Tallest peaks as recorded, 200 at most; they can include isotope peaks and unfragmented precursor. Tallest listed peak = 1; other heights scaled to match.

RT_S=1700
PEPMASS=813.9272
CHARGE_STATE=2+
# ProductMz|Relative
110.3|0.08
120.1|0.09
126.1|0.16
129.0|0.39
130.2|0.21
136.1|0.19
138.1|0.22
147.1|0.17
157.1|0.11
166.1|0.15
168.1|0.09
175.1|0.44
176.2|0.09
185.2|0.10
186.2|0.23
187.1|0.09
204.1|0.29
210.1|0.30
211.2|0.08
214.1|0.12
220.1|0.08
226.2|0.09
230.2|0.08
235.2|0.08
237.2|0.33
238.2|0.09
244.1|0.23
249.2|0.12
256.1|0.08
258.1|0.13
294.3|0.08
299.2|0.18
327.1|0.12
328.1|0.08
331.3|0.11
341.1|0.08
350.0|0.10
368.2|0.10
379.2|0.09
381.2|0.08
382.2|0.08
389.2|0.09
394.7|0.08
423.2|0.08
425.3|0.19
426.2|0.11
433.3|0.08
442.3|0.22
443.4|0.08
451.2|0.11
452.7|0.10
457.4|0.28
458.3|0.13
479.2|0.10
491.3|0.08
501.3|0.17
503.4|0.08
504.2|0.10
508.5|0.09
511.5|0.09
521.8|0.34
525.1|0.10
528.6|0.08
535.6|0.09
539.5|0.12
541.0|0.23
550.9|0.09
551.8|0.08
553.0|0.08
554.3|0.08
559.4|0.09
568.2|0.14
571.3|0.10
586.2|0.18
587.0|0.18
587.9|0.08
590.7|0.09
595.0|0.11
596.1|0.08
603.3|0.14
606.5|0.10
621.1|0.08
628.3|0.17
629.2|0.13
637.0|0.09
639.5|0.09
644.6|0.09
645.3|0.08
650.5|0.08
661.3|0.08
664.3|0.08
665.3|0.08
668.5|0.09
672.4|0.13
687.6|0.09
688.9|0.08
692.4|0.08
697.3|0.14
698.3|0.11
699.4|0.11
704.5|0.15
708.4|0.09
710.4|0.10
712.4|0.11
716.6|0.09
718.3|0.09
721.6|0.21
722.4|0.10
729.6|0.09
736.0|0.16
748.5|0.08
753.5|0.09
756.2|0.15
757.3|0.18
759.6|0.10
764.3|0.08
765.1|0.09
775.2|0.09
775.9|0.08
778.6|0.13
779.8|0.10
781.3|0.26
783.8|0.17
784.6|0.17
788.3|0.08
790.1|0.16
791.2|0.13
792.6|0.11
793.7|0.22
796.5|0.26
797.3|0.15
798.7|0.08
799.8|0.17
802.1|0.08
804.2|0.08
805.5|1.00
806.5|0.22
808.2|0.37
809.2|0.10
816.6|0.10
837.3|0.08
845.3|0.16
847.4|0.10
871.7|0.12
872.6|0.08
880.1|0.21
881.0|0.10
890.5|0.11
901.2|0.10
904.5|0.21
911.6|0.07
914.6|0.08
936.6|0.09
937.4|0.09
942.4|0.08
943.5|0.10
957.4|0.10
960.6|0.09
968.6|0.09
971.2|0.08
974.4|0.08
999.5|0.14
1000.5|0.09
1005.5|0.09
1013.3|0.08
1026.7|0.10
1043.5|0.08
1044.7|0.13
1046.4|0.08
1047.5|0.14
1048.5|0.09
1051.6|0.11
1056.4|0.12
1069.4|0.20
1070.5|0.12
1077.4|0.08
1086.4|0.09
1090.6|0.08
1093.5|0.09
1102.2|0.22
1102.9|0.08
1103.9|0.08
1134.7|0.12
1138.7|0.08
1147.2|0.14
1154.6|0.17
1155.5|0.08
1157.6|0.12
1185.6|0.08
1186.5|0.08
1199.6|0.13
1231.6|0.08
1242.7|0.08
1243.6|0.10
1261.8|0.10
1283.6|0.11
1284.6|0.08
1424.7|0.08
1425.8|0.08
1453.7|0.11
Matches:
  VGGLEEERESVGPLR (firm, 99%)
Modifications: none; Matched intensity: 14%; From protein: Amyloid beta precursor like protein 2 (APLP2, Q06481); Species: Homo sapiens; Neutral mass: 1625.840 Da; Order not shown by the fragments: V1-G2, E7-R8, P13-L14
Explained peaks: 129.0 = a2, 157.1 = b2, 175.1 = y1, 186.2 = a3, 214.1 = b3, 299.2 = a4, 327.1 = b4, 442.3 = y4, 443.4 = y4 iso1, 521.8 = y9++, 628.3 = y6, 757.3 = y7, 999.5 = b9, 1000.5 = b9 iso1, 1069.4 = b10-NH3, 1070.5 = b10-NH3 iso1, 1086.4 = b10, 1185.6 = b11, 1186.5 = b11 iso1, 1242.7 = b12, 1424.7 = a14

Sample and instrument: The sample is from Homo sapiens. Conditions of this sample: material: cerebrospinal fluid; clinical group: preeclampsia. Digestion was done with trypsin. Instrument for these spectra: Orbitrap Fusion Lumos. MS2 resolution: low (0.5 m/z tolerance).